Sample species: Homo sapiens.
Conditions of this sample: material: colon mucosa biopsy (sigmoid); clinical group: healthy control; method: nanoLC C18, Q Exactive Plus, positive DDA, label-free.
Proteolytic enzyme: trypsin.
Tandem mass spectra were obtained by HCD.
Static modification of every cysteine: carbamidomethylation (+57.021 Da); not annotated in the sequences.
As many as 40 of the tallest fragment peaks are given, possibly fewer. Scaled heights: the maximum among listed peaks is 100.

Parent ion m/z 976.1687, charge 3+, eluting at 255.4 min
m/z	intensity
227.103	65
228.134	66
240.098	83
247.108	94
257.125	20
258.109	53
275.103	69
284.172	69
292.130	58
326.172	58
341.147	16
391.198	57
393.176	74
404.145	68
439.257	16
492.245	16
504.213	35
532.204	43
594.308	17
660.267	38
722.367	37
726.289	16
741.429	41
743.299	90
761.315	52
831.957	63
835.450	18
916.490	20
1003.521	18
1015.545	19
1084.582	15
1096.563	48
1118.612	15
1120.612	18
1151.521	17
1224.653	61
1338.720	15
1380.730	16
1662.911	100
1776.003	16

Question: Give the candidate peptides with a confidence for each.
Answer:
1. (-17.03)-QYEQQTYQVIPEVIKNFIQYFHK - 99%

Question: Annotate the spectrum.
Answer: internal-PE 227.103, internal-QV 228.134, internal-EQ-H2O 240.098, a2 247.108, internal-QQ 257.125, internal-EQ 258.109, b2 275.103, y2 284.172, internal-YQ 292.130, internal-PEV 326.172, internal-YQV 391.198, internal-QTY 393.176, b3 404.145, internal-VIPE 439.257, internal-TYQV 492.245, a4 504.213, b4 532.204, y4 594.308, b5 660.267, y5 722.367, b6-H2O 743.299, b6 761.315, y13^2 831.957, y6 835.450, y8 1096.563, b9 1151.521, y9 1224.653, y13 1662.911, y14 1776.003